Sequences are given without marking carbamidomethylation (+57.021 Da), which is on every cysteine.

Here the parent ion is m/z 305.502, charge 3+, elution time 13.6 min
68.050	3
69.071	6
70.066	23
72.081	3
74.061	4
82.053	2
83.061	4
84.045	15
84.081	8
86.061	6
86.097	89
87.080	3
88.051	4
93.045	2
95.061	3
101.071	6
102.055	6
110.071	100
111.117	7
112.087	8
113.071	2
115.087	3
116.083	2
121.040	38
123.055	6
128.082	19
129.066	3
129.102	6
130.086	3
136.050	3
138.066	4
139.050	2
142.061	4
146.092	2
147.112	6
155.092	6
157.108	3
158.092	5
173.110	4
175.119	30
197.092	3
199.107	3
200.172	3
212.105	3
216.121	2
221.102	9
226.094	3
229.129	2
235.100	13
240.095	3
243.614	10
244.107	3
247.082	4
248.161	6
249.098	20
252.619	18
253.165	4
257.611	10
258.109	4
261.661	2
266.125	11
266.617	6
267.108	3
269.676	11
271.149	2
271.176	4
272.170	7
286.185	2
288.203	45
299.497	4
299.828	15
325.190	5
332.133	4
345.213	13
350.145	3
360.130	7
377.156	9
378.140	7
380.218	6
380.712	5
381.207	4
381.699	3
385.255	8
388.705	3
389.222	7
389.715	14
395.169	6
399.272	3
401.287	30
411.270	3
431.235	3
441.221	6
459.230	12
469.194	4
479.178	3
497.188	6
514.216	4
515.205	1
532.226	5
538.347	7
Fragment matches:
m/z 175.119: y1 +R
m/z 288.203: y2 +L
m/z 401.287: y3 +I
m/z 538.347: y4 +H
m/z 269.676: y4 2+
m/z 325.190: y5 2+ +E(-18.01)
m/z 389.222: y6 2+ +Q
m/z 266.125: b2 +HQ
m/z 377.156: b3 +E(-18.01)
m/z 514.216: b4 +H
m/z 257.611: b4 2+
m/z 157.108: y1-H2O
m/z 158.092: y1-NH3
m/z 271.176: y2-NH3
m/z 380.218: y6-H2O 2+
m/z 380.712: y6-NH3 2+
m/z 249.098: b2-NH3
m/z 360.130: b3-NH3
m/z 497.188: b4-NH3
m/z 299.497: precursor-H2O 3+
m/z 299.828: precursor-NH3 3+
m/z 84.045: imm(Q-NH3)
m/z 86.097: imm(L/I)
m/z 101.071: imm(Q)
m/z 110.071: imm(H)
m/z 112.087: imm(R-NH3)
Suggested sequence: HQE(-18.01)HILR
Estimated probability: 0.90
Lower-ranked matches: none close
Molecular formula: C40H63N15O10
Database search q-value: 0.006
Taxon: Homo sapiens
Observed mass: 913.484 Da

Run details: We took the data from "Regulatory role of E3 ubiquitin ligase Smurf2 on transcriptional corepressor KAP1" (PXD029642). Species of origin: Homo sapiens. HEK293T cells co-transfected (PEI); NP-40 lysis; anti-FLAG (or anti-MYC) immunoprecipitation; urea elution; LC-MS/MS on Q Exactive; Proteome Discoverer searches including GlyGly (ubiquitin remnant) and phospho modifications. The sample: strain: HEK293T; material: cells; genotype: FLAG-KAP1 overexpression. Digest: trypsin. Precursors were fragmented using HCD; instrument: Q Exactive.